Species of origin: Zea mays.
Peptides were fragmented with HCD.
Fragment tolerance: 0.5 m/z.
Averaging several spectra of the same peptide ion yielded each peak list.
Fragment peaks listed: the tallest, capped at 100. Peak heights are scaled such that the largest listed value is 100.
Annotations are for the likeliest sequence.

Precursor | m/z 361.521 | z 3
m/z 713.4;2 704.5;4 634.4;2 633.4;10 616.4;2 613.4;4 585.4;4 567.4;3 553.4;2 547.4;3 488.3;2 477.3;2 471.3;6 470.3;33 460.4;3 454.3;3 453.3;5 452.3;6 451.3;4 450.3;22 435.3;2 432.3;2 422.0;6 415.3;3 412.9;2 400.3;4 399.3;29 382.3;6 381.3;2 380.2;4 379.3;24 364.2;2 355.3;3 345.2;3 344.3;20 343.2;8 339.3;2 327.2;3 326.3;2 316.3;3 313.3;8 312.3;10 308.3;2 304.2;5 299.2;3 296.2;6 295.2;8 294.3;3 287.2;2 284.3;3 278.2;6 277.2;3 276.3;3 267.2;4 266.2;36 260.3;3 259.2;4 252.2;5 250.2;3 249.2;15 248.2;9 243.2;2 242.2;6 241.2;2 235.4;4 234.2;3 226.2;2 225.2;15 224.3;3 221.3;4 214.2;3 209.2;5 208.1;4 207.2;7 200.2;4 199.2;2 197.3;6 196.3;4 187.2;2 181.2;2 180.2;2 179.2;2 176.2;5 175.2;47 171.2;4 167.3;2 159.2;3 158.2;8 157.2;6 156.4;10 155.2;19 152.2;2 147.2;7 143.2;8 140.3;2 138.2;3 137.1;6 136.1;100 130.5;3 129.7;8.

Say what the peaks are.
136.1 is imm Y, 158.2 is y1-NH3, 175.2 is y1, 248.2 is b2-H2O, 249.2 is b2-NH3, 266.2 is b2, 312.3 is y2, 379.3 is b3, 380.2 is b3 13C, 399.3 is y3, 400.3 is y3 13C, 450.3 is b4, 451.3 is b4 13C, 470.3 is y4, 471.3 is y4 13C, 613.4 is b5, 633.4 is y5, 634.4 is y5 13C, 704.5 is y6

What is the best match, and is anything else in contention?
* HQLAYASHR - confident, 99%

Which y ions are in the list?
y1, y2, y3, y4, y5 and y6.

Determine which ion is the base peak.
Assignment for m/z 136.1: imm Y, i.e. the immonium ion of tyrosine.

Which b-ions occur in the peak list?
b2, b3, b4 and b5.